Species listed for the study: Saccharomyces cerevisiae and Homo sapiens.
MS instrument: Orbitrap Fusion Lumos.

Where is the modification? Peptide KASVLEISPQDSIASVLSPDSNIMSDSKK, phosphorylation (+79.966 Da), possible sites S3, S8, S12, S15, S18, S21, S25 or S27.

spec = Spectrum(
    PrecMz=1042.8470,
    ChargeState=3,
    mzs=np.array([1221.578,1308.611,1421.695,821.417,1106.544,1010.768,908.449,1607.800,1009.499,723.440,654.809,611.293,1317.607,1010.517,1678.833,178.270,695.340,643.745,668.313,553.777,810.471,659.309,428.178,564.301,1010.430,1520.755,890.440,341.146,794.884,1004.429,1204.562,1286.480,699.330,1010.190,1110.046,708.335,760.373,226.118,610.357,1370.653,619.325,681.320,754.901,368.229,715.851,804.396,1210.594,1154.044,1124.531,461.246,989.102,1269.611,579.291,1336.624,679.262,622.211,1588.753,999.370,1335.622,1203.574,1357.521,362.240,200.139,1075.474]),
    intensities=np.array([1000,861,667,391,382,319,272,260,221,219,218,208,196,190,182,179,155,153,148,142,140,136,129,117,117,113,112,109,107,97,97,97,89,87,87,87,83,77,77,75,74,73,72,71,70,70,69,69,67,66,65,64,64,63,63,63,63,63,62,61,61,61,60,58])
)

The location is S3: KAS(ph)VLEISPQDSIASVLSPDSNIMSDSKK. Ion(s) b5 at 579.291, b6 at 708.335 and b7 at 821.417: match for S3, no match for S8. b7 at 821.417, b8 at 908.449 and y21 2+ at 1110.046 can be explained by S3 but not by S12. b7 at 821.417, b8 at 908.449 and y16 at 1678.833 can be explained by S3 but not by S15.

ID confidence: almost certain, 99%
Peak annotations:
200.14	b2
226.12	int. PQ
341.15	int. PQD
362.24	y3
368.23	b4-H3PO4
428.18	int. SPQD
564.30	y5
579.29	b5
610.36	b6-H3PO4
611.29	y11 2+
619.33	b12-H3PO4 2+
654.81	y12 2+
659.31	b12-H2O 2+
668.31	b12 2+
695.34	y6
708.34	b6
715.85	b13-H2O 2+
723.44	b7-H3PO4
754.90	b15-H3PO4 2+
760.37	b14 2+
794.88	b15-H2O 2+
804.40	y15 2+
810.47	b8-H3PO4
821.42	b7
890.44	b8-H2O
908.45	b8
1009.50	y9
1010.19	prec-H3PO4 3+
1010.52	prec-H3PO4 3+ M+1
1110.05	y21 2+
1124.53	y10
1203.57	y11-H2O
1204.56	y11-NH3
1221.58	y11
1308.61	y12
1317.61	b12-H2O
1335.62	b12
1336.62	b12 M+1
1421.70	y13
1520.76	y14
1588.75	b15-H2O
1607.80	y15
1678.83	y16